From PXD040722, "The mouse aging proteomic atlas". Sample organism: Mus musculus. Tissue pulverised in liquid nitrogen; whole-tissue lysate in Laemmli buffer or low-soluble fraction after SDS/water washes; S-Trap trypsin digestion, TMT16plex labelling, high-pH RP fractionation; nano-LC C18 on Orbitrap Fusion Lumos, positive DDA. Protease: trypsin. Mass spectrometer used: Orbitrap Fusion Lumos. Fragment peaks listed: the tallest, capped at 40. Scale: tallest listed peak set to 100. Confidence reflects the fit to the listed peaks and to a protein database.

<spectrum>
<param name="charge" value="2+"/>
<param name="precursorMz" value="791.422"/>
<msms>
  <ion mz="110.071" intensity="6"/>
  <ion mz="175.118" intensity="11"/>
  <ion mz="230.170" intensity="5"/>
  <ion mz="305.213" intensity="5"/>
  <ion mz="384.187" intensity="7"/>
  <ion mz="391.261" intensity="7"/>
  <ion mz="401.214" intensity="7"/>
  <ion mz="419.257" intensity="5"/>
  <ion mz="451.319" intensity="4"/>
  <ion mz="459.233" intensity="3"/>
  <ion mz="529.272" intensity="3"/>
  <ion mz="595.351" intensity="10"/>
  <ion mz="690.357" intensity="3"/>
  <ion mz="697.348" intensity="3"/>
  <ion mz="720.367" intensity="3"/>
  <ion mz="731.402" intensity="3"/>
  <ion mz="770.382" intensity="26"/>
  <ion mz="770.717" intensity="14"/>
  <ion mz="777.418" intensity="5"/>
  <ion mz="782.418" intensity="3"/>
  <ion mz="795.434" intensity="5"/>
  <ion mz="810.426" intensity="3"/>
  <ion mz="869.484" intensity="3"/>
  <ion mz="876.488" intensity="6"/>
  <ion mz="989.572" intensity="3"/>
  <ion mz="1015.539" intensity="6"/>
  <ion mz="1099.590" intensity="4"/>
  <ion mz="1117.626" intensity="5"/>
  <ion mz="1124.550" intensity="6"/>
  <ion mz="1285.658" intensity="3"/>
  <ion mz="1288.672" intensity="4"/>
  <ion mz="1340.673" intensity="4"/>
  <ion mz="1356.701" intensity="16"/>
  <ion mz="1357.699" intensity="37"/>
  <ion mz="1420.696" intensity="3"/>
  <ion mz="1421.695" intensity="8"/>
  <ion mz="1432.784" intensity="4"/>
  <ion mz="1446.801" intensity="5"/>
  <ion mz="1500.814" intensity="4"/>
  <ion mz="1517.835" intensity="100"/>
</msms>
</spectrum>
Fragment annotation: 175.118 [y1], 391.261 [a1], 401.214 [y3], 384.187 [y3-NH3], 876.488 [b5-CH4SO], 419.257 [b1], 777.418 [b4-CH4SO], 1117.626 [b7-CH4SO], 305.213 [tag ion], 1099.590 [y9-CH4SO], 989.572 [b6-CH4SO], 782.418 [precursor-H2O 2+], 529.272 [y4], 869.484 [y7]
Ranking:
1. [TMTpro]-NM[Oxidation]FQVIQPER	90%
Modified residues: a TMTpro tag on the N-terminus and oxidation on M2 | Molecular formula: C63[13C]7H113N17[15N]2O20S | Backbone bonds with an ion: 5 of 9 | Order not shown by the fragments: M2-F3, Q4-I6, P8-E9